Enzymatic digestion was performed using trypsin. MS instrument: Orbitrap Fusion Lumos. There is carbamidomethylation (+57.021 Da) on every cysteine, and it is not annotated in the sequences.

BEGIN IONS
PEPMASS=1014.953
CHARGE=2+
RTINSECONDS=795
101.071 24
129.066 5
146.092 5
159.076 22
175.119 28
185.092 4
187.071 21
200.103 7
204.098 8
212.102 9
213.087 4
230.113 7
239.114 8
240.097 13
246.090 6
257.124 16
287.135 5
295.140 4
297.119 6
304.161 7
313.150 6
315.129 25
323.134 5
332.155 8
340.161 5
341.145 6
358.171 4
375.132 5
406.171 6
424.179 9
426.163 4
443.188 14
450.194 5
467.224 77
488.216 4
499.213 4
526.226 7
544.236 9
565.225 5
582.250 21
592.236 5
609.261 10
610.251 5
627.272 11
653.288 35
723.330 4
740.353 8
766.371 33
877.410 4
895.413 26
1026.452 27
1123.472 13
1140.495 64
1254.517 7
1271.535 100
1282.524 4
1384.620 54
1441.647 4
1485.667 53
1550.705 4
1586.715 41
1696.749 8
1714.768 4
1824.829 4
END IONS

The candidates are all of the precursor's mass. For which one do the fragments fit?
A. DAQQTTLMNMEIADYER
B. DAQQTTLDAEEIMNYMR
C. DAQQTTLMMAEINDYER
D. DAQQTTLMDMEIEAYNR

Choose A, DAQQTTLMNMEIADYER.

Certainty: 99%
Peak annotations:
101.071 imm Q
159.076 a2
175.119 y1
187.071 b2
200.103 int AQ
212.102 int QT-H2O
230.113 int QT
246.090 int MN
257.124 int QQ
287.135 a3
297.119 b3-H2O
304.161 y2
315.129 b3
340.161 int QQT-H2O
358.171 int QQT
375.132 int NME
426.163 b4-NH3
443.188 b4
450.194 y3-NH3
467.224 y3
488.216 int NMEI
526.226 b5-H2O
544.236 b5
565.225 y4-NH3
582.250 y4
627.272 b6-H2O
653.288 y5
740.353 b7-H2O
766.371 y6
877.410 y7-H2O
895.413 y7
1026.452 y8
1123.472 y9-NH3
1140.495 y9
1254.517 y10-NH3
1271.535 y10
1384.620 y11
1485.667 y12
1586.715 y13
1696.749 y14-H2O
1714.768 y14
1824.829 y15-H2O